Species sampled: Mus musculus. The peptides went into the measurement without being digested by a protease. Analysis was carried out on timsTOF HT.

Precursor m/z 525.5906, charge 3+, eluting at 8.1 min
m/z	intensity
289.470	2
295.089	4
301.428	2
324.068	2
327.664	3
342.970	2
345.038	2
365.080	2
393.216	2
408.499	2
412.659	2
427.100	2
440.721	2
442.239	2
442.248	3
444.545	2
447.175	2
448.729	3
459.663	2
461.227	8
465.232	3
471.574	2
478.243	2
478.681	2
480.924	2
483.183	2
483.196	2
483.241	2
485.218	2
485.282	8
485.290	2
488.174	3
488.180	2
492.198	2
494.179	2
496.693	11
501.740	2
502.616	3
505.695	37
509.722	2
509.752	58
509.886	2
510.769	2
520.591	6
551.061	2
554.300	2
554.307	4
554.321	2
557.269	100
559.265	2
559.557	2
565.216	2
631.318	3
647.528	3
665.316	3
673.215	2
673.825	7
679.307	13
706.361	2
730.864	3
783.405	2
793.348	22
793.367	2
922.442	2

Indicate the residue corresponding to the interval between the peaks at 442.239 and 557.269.
They sit 115.030 apart, and that matches aspartate (D) (residue mass 115.027).

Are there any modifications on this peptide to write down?
No, nothing to report.

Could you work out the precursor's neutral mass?
The neutral mass is 1573.750 Da, from (m/z − 1.00728) × 3.

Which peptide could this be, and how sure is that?
  DIGRDPKNPREDY: 99%

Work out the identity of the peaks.
| m/z | ion |
|---|---|
| 327.664 | b6(2+) |
| 442.239 | b4 |
| 448.729 | b8(2+) |
| 461.227 | y7(2+) |
| 509.752 | y8(2+) |
| 557.269 | b5 |
| 631.318 | b11-17(2+) |
| 665.316 | y11-17(2+) |
| 673.825 | y11(2+) |
| 679.307 | y5 |
| 793.348 | y6 |

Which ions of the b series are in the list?
b4, b5, b6 and b8.

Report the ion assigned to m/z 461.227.
The annotation at m/z 461.227 is y7(2+), which stands for the last 7 residues (KNPREDY), charge 2+.